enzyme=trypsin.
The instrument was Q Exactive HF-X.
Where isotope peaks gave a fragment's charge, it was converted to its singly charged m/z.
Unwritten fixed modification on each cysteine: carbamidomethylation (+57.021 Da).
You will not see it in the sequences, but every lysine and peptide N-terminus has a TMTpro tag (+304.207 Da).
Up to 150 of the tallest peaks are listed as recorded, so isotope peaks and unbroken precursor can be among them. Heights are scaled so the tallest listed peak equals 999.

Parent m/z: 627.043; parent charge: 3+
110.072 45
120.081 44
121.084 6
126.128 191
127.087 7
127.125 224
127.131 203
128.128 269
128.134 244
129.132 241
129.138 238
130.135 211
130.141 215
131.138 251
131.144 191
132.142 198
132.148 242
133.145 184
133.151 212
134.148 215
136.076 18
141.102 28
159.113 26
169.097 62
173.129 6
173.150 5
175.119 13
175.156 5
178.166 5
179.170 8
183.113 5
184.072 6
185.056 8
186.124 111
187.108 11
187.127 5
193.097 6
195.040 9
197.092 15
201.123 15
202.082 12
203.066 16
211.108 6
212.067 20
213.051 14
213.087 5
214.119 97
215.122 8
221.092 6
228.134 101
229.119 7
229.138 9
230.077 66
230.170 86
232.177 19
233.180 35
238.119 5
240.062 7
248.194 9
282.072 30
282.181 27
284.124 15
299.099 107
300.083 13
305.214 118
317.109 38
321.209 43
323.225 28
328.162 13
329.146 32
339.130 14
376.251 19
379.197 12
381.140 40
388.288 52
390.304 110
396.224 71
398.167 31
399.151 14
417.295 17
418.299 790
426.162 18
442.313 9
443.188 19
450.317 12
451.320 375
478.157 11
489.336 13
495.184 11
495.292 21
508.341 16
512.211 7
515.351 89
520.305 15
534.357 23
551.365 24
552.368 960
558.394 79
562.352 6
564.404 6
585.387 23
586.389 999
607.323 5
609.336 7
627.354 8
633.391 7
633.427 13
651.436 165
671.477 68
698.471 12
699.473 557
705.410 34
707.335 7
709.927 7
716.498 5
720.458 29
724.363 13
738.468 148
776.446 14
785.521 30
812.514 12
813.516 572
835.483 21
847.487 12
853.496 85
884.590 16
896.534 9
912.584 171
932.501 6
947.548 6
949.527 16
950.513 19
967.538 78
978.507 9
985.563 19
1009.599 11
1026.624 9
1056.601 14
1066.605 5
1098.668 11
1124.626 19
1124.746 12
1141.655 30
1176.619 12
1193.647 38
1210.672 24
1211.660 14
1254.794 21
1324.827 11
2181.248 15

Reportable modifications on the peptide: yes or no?
No, there is none to report.

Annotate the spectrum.
451.320 y1, 552.368 y2, 651.436 y3, 738.468 y4, 853.496 y5, 967.538 y6, 1066.605 y7, 418.299 b1, 515.351 b2, 586.389 b3, 699.473 b4, 813.516 b5, 912.584 b6, 1026.624 b7, 1141.655 b8, 534.357 y2-H2O, 633.427 y3-H2O, 720.458 y4-H2O, 835.483 y5-H2O, 949.527 y6-H2O, 950.513 y6-NH3, 1009.599 b7-NH3, 1124.626 b8-NH3, 1210.672 b9-H2O, 1211.660 b9-NH3, 390.304 a1, 558.394 a3, 671.477 a4, 785.521 a5, 884.590 a6, 141.102 int. PA-CO, 159.113 int. SV-CO, 169.097 int. PA, 173.129 int. VT-CO, 183.113 int. VT-H2O, 185.056 int. DS-H2O, 186.124 int. NV-CO, 187.108 int. SV, 201.123 int. VT, 202.082 int. ND-CO, 203.066 int. DS, 214.119 int. NV, 228.134 int. IN, 230.077 int. ND, 282.181 int. PAI, 299.099 int. NDS-H2O, 317.109 int. NDS, 328.162 int. NVN, 329.146 int. VND, 396.224 int. PAIN, 443.188 int. NVND, 495.292 int. PAINV, 609.336 int. PAINVN, 305.214 whole tag, 126.128 reporter, 127.125 reporter, 127.131 reporter, 128.128 reporter, 128.134 reporter, 129.132 reporter, 129.138 reporter, 130.135 reporter, 130.141 reporter, 131.138 reporter, 131.144 reporter, 132.142 reporter, 132.148 reporter, 133.145 reporter, 133.151 reporter, 134.148 reporter, 187.127 int. NV-CO M+1, 215.122 int. NV M+1, 229.138 int. IN M+1

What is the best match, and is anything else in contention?
LPAINVNDSVTK (99%)

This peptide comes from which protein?
Adenosylhomocysteinase (AHCY, A0A9F2WEB1), residues 176 to 187.

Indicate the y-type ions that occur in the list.
y1, y2, y3, y4, y5, y6 and y7.

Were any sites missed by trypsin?
Count: 0.